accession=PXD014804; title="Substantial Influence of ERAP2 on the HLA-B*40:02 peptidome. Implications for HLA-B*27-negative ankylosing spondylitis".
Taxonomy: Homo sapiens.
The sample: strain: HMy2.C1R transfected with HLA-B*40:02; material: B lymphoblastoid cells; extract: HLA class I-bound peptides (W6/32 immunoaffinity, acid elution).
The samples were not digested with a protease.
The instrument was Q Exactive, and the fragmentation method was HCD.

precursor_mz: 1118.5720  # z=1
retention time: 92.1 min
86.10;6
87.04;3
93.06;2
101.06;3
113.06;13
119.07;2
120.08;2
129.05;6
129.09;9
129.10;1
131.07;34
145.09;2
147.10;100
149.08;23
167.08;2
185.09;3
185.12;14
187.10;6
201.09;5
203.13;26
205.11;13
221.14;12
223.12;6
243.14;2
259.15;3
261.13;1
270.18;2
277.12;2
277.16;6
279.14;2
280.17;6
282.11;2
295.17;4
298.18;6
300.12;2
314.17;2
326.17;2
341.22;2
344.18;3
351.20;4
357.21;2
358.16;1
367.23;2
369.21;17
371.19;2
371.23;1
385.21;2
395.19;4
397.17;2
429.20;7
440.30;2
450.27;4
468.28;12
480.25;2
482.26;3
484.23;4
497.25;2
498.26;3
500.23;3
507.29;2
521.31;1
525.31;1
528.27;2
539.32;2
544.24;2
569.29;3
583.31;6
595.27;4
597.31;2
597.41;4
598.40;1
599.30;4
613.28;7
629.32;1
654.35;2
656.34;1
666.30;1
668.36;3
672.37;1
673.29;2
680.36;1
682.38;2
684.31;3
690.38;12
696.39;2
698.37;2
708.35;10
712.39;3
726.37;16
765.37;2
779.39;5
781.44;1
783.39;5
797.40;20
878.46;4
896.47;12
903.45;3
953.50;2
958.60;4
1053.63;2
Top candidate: AELDPSIAVGF, secure
Mods: none; Chemical formula: C51H79N11O17; Matched intensity: 20%; Taxon: Homo sapiens; Neutral mass: 1117.565 Da; Order not fixed by the main ion series: A1-E2, P5-S6
Matched peaks: immonium L/I at 86.10, immonium F at 120.08, b(2) at 201.09, b(3) at 314.17, b(4) at 429.20, b(6)-H2O at 595.27, b(6) at 613.28, y(7)-H2O at 672.37, y(7) at 690.38, a(7) at 698.37, b(7)-H2O at 708.35, b(7) at 726.37, b(8)-H2O at 779.39, b(8) at 797.40, b(9)-H2O at 878.46, b(9) at 896.47, b(10) at 953.50